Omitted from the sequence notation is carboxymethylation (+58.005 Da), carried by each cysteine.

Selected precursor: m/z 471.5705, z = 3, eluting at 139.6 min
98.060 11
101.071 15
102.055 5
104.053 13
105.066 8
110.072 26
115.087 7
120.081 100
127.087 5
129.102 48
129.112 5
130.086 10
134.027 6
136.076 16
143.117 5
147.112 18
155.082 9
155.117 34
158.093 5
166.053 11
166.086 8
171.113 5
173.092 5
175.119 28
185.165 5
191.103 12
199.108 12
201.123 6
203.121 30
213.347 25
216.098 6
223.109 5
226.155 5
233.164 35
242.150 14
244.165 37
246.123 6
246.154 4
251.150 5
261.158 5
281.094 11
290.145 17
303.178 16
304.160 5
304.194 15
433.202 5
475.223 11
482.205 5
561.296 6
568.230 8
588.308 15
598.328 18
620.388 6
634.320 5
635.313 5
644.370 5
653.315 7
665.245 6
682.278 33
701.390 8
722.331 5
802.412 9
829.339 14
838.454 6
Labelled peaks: 175.119 is y1 | 303.178 is y3 | 475.223 is y5 | 588.308 is y6 | 701.390 is y7 | 838.454 is y8 | 158.093 is y1-NH3 | 203.121 is a2 | 101.071 is immonium Q | 102.055 is immonium E | 104.053 is immonium M | 110.072 is immonium H | 129.112 is immonium R
Leading candidate: VMSQEHLLGDAGR
Conf.: confident
Chemical formula: C58H97N19O20S; Monoisotopic mass: 1411.6878 Da; Bonds covered: 6 of 12; Organism: Callithrix jacchus; Measured neutral mass: 1411.690 Da; Order not fixed by the main ion series: V1-E5, G9-D10, A11-G12

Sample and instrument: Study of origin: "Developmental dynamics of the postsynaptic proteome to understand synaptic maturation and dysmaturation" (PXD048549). Species listed for the study: Callithrix jacchus and Mus musculus. Sample conditions: health: normal; time: adult; extract: postsynaptic density fraction. The proteins were cleaved with trypsin. Tandem mass spectra were obtained on Q Exactive HF-X by means of HCD fragmentation.